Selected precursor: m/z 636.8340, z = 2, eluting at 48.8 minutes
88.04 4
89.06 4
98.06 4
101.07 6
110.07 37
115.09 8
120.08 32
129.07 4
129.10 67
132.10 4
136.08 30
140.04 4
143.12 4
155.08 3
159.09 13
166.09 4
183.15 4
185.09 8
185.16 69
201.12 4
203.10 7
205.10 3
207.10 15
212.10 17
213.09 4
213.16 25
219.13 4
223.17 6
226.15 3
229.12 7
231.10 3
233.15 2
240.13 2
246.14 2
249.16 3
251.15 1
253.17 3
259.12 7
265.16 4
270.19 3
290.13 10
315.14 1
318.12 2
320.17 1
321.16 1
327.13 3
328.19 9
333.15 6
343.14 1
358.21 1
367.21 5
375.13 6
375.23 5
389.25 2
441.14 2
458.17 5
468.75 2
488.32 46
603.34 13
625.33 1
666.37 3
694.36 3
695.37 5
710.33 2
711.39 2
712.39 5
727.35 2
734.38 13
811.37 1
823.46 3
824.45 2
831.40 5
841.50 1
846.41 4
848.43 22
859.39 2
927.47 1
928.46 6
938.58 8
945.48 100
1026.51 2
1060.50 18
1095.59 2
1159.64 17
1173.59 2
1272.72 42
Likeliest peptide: VLDPNMDLRTV
Estimated probability: 99%
Modifications: none
Mass error: -0.7 ppm
Cleavages seen: 9 of 10
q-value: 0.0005
Measured neutral mass: 1271.653 Da
Residues the ladder does not order: T10-V11
Peaks accounted for:
mz,ion
88.04,immonium D
185.09,DP-CO internal
185.16,a2
201.12,y2-H2O
212.10,PN internal
213.09,DP internal
213.16,b2
219.13,y2
229.12,LD internal
270.19,LR internal
327.13,DPN internal
328.19,b3
343.14,PNM internal
358.21,y3-NH3
375.23,y3
458.17,DPNM internal
488.32,y4
603.34,y5
727.35,PNMDLR internal
734.38,y6
831.40,y7-NH3
848.43,y7
927.47,y8-H2O
945.48,y8
1060.50,y9
1173.59,y10

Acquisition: Sample from Homo sapiens. The analysis was done without digesting the sample with a protease. Measurements were performed with Q Exactive as the instrument.